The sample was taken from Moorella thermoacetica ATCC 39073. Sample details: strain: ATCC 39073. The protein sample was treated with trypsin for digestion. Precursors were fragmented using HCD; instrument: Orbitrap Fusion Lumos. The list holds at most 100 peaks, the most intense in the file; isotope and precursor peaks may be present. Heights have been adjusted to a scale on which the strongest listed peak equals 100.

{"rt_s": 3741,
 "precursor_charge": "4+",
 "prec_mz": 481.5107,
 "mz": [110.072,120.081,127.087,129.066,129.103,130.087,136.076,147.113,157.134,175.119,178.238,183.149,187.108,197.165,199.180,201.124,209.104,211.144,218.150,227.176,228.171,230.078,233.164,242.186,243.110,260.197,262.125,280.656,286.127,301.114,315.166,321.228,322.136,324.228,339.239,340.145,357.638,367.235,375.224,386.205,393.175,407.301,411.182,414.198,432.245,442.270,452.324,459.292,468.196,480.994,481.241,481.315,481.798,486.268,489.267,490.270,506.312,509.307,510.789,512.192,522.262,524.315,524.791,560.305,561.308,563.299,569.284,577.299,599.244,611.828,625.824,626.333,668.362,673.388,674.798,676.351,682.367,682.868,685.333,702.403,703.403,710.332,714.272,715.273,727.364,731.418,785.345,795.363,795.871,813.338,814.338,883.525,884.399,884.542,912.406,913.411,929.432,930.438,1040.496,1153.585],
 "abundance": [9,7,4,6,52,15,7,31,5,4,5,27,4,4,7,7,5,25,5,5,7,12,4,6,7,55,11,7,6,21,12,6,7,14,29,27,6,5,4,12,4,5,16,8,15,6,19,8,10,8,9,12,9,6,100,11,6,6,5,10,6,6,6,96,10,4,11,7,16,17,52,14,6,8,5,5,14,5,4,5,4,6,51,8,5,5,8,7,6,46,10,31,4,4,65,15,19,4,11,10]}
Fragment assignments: y5+ = 489.27 | y6+ = 560.31 | b9+ = 912.41 | y2+ = 260.20 | y1-H2O+ = 129.10 | b12++ = 625.82 | b7+ = 714.27 | b8+ = 813.34 | y1+ = 147.11 | y9+ = 883.53 | int(KPL) = 339.24 | int(PL-CO) = 183.15 | b3+ = 340.15 | int(PL) = 211.14 | int(AGGD) = 301.11 | int(KPLL) = 452.32 | b4+ = 411.18 | b6+ = 599.24 | b9+ isotope = 913.41 | y1-NH3+ = 130.09 | y4+ = 432.25 | int(PLL) = 324.23 | b13++ = 682.37 | int(GGD) = 230.08 | b11++ = 569.28 | y5+ isotope = 490.27 | b10+ = 1040.50 | y6+ isotope = 561.31 | b8+ isotope = 814.34 | Imm-H = 110.07 | a8+ = 785.35 | b7+ isotope = 715.27 | y7+ = 673.39 | int(LL-CO) = 199.18 | y6++ = 280.66 | b3-H2O+ = 322.14 | int(VK) = 228.17 | y2-H2O+ = 242.19 | b7++ = 357.64 | int(PLLAGG) = 509.31 | y9++ = 442.27 | y10++ = 506.31 | int(AG) = 129.07 | int(HA) = 209.10 | int(LL) = 227.18 | b13++ isotope = 682.87 | y3+ = 375.22 | b4-H2O+ = 393.18
Likeliest peptide: AMHAGMDVVKPLLAGGDIK (confidence 99%)
Mods: none
Formula: C84H143N23O24S2
Theoretical neutral mass: 1922.0118 Da
Mass error: +1.0 ppm
Backbone bonds with an ion: 15 of 18
Neutral mass: 1922.014 Da
Residues the ladder does not order: A1-H3, G5-M6